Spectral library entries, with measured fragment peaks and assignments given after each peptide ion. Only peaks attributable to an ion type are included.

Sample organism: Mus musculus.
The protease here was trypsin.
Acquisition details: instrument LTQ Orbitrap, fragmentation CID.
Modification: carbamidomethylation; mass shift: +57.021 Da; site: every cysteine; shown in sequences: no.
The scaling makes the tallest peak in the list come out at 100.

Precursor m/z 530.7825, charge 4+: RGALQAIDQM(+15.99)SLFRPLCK
705.846;100(y11^2+) 597.346;37(b6) 797.906;28(y13^2+) 355.719;25(b7^2+)
762.388;21(y12^2+) 508.594;15(y12^3+) 299.177;14(b6^2+) 648.332;12(y10^2+)
526.309;10(b5) 263.658;9(b5^2+) 398.251;8(b4) 470.900;8(y11^3+)
584.303;4(y9^2+) 413.232;4(b8^2+) 710.430;4(b7) 696.841;3(y11-H2O^2+)
510.786;3(y8^2+) 753.382;2(y12-H2O^2+) 550.779;2(b10^2+) 788.901;2(y13-H2O^2+)
432.557;2(y10^3+) 477.261;2(b9^2+) 580.320;1(b6-NH3) 410.728;1(y6^2+)
285.167;1(b3) 347.205;1(b7-NH3^2+) 574.960;1(y14^3+)
P(correct): 99%

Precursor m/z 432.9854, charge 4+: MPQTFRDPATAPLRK
533.298;100(y14^3+) 513.350;9(y4) 257.179;7(y4^2+) 400.225;6(y14^4+)
500.947;6(y13^3+) 564.268;6(b10-H2O^2+) 458.261;5(y12^3+) 400.476;5(y14^4+ isotope)
427.266;4(y8^2+) 573.273;3(b10^2+) 686.887;2(y12^2+) 438.704;2(b7^2+)
599.786;2(b11-H2O^2+) 522.749;1(b9^2+) 745.361;1(int. PQTFRD) 608.792;1(b11^2+)
369.188;1(int. RDP) 418.260;1(y8-H2O^2+)
P(correct): 99%

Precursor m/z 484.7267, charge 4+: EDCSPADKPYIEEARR
511.267;100(y13^3+) 387.097;28(b3-H2O) 564.610;20(y14^3+) 638.836;20(y10^2+)
517.275;19(y8^2+) 423.709;17(y14^4+) 674.354;14(y11^2+) 423.960;13(y14^4+ isotope)
581.322;11(y9^2+) 474.129;10(b4-H2O) 449.905;7(y11^3+) 468.748;5(y7^2+)
426.226;4(y10^3+) 227.066;4(b2-H2O) 387.884;4(y9^3+) 345.185;4(y8^3+)
284.124;3(int. PAD) 201.632;3(y3^2+) 412.219;2(int. PADK) 387.217;2(y6^2+)
P(correct): 99%